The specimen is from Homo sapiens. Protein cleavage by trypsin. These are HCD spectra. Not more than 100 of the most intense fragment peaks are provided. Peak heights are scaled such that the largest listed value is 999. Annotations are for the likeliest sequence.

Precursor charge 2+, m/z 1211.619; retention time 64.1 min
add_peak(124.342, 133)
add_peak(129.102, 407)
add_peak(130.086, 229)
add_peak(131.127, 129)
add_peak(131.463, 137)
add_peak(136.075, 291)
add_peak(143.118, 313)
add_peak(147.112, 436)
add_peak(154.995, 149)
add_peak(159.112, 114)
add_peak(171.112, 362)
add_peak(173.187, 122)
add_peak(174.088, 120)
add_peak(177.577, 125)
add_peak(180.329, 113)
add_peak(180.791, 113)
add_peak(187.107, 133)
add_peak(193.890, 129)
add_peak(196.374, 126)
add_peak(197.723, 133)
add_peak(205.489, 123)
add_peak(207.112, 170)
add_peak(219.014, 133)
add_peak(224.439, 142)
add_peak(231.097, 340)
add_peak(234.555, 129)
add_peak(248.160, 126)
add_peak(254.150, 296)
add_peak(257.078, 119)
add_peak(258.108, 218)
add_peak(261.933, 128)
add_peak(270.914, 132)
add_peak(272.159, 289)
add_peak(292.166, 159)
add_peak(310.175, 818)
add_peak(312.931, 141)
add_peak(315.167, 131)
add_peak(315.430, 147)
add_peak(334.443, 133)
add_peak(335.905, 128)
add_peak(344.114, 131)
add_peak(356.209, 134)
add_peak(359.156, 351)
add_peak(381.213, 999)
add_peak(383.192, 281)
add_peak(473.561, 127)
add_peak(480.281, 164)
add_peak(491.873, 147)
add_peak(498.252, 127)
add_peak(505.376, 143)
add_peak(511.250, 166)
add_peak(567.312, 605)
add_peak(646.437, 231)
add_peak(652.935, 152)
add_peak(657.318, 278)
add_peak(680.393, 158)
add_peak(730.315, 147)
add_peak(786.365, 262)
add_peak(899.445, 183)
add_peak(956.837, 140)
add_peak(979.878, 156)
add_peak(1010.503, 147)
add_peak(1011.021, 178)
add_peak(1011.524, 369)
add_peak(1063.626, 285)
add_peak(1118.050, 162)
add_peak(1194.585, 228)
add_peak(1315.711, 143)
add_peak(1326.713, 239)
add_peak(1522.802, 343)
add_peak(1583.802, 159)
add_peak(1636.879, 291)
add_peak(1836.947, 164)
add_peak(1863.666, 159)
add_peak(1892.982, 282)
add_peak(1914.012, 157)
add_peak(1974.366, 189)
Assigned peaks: y1 +K 147.112; y2 +Y 310.175; y3 +A 381.213; y4 +V 480.281; y5 +S 567.312; y6 +L 680.393; y9 +RNL 1063.626; y13 1522.802; y17 1892.982; y18++ +Q 1011.021; b2 +AV 171.112; b3 +T 272.159; b7 657.318; b8 +E 786.365; b9 +L 899.445; y1-H2O 129.102; y1-NH3 130.086; y2-H2O 292.166; b3-H2O 254.150; b4-H2O 383.192; b5-H2O 511.250; a2 143.118; int SV-CO 159.112; int SV 187.107; int TE 231.097; int EQ 258.108; int LSN 315.167; int TEQ 359.156; imm. Y 136.075; y18++ 13C 1011.524
First choice: AVTEQGAELSNEERNLLSVAYK with an M+1 precursor (confidence 90%)
Modified residues: none; Theoretical neutral mass: 2420.2183 Da; Cleavages seen: 14 of 21; Taxon: Homo sapiens; Precursor neutral mass: 2421.223 Da (M+1 peak); Stretches of unproven order: A1-V2, G6-A7, S10-E13, R14-L16